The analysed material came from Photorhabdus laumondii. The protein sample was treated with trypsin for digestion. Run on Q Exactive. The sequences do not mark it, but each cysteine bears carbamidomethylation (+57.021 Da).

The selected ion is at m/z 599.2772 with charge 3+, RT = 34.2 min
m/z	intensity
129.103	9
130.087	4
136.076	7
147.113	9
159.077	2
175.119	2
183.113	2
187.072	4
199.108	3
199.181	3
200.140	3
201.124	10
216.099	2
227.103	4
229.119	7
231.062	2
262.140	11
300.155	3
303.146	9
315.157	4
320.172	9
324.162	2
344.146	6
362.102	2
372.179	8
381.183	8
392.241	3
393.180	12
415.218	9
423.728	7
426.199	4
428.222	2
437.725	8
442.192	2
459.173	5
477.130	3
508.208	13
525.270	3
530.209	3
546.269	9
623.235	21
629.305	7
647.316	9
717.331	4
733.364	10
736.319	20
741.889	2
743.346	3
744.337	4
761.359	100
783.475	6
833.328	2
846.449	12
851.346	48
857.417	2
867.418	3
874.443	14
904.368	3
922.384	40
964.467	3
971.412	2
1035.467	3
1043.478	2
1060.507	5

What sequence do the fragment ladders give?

In neutral form, the 3+ precursor at m/z 599.2772 has a mass of 1794.810 Da.

y ions in order from the C-terminus, measured from water plus a proton (19.018):
y1 147.113: +128.095 = K
y2 262.140: +115.027 = D
y3 393.180: +131.040 = M
y4 508.208: +115.028 = D
y5 623.235: +115.027 = D
y6 736.319: +113.084 = L/I
y7 851.346: +115.027 = D
y8 922.384: +71.038 = A
y9 1035.467: +113.083 = L/I
From the final y ion to the whole peptide (MH+): 760.35 = an open gap

From a start of one proton (1.007), the b ions read from the N-terminal end:
b2 320.172: +319.165 = possibly R + Y (order not shown)
b4 546.269: +226.097 = possibly E + P (order not shown)
b5 647.316: +101.047 = T
b6 761.359: +114.043 = N
b7 874.443: +113.084 = L/I
b(n) 1060.507: +186.064 = possibly W, or A + D, or E + G (order not shown)

These singly charged ions give only part of the sequence: [gap 319.165][gap 226.097]TNLADLDDMDK. Any L could be I.

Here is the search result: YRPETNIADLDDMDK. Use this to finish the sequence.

The gap of 319.165 is YR, calculated 319.164.
The gap of 226.097 is PE, calculated 226.095.
Whole peptide: calculated 1794.809 Da, measured 1794.810.

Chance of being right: 99%
Fragment matches:
- 129.103: y_1-H2O
- 130.087: y_1-NH3
- 136.076: immonium Y
- 147.113: y_1
- 159.077: int(AD-CO)
- 187.072: int(AD)
- 199.108: int(PE-CO)
- 201.124: int(DL-CO)
- 216.099: int(TN)
- 227.103: int(PE)
- 229.119: int(DL)
- 231.062: int(DD)
- 262.140: y_2
- 300.155: int(IAD)
- 303.146: b_2-NH3
- 315.157: b_5-H2O 2+
- 320.172: b_2
- 324.162: b_5 2+
- 344.146: int(DLD)
- 362.102: int(DDM)
- 372.179: b_6-H2O 2+
- 381.183: b_6 2+
- 393.180: y_3
- 437.725: b_7 2+
- 442.192: int(PETN)
- 459.173: int(DLDD)
- 477.130: int(DDMD)
- 508.208: y_4
- 546.269: b_4
- 623.235: y_5
- 629.305: b_5-H2O
- 647.316: b_5
- 733.364: a_6
- 736.319: y_6
- 743.346: b_6-H2O
- 744.337: b_6-NH3
- 761.359: b_6
- 833.328: y_7-H2O
- 846.449: a_7
- 851.346: y_7
- 857.417: b_7-NH3
- 874.443: b_7
- 904.368: y_8-H2O
- 922.384: y_8
- 1035.467: y_9
- 1043.478: b_9-NH3
- 1060.507: b_9